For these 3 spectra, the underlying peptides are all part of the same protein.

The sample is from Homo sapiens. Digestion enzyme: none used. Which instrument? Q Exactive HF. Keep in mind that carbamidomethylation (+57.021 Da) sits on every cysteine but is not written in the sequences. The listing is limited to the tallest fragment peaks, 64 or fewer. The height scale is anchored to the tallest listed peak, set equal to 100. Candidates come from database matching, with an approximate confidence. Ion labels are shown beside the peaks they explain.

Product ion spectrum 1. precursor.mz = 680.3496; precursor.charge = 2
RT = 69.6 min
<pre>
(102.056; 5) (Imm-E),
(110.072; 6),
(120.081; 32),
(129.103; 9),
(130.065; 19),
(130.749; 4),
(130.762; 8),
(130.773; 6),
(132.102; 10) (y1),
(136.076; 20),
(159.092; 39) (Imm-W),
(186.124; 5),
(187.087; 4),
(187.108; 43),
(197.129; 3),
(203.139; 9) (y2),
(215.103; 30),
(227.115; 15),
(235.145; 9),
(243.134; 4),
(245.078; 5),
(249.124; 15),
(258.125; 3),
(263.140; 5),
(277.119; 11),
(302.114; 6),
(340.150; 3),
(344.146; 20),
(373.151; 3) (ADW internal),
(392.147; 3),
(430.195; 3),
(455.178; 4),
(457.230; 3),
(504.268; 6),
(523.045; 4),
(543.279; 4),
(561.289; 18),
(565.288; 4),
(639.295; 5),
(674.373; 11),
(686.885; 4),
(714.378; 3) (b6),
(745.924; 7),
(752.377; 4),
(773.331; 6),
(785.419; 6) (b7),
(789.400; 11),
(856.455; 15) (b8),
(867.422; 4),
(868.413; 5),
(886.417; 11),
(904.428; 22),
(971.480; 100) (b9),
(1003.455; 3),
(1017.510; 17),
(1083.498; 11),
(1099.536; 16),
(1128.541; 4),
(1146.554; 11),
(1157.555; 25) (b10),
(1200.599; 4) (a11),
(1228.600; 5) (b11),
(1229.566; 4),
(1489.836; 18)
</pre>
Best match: VIREESAADWAL
Estimated confidence: almost certain

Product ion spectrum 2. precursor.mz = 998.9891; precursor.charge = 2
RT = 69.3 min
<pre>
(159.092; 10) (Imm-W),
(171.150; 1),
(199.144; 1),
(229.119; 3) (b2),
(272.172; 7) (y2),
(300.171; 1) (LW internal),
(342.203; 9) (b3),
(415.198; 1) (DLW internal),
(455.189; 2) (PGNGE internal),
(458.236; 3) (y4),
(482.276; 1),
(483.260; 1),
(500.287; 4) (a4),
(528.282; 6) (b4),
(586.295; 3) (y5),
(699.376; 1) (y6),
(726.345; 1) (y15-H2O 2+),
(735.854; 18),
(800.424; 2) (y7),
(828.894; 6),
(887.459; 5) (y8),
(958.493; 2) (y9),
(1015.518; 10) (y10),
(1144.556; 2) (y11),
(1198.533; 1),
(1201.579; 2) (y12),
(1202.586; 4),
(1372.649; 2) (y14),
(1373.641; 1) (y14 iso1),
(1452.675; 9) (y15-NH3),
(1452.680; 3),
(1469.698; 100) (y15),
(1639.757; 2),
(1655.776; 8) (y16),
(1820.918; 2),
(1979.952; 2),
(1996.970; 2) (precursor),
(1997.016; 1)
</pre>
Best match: IDLWPGNGEGASTLQGEPR
Estimated confidence: almost certain

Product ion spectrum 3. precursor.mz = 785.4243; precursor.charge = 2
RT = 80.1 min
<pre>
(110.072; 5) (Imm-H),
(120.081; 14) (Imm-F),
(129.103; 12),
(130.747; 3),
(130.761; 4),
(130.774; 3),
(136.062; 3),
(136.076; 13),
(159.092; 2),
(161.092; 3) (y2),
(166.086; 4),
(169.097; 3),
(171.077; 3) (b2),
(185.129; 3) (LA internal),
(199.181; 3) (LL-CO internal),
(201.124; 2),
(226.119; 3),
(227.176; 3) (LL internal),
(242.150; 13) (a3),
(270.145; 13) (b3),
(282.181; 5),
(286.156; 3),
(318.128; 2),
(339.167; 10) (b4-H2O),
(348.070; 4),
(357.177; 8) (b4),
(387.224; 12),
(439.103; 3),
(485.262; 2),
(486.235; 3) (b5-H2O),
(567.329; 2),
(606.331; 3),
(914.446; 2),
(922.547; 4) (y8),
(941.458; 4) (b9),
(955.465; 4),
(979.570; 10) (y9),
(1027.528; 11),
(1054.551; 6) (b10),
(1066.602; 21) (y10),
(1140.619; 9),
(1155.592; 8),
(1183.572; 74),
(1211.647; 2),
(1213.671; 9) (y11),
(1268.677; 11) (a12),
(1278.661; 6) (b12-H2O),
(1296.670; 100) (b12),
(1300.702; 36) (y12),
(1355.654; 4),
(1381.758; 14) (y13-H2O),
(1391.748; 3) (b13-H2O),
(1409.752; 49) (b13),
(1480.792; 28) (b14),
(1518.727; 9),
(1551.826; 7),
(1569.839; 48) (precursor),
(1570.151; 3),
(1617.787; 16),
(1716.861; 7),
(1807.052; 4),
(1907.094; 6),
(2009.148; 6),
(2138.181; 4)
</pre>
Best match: (+42.01)-AGVSFSGHRLELLAA
Estimated confidence: almost certain

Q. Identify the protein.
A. Drebrin (DBN1, Q16643).

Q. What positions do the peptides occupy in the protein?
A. AGVSFSGHRLELLAA (2-16), VIREESAADWAL (20-31), IDLWPGNGEGASTLQGEPR (476-494).

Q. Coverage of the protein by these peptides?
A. Covered residues: 46/649 (7%).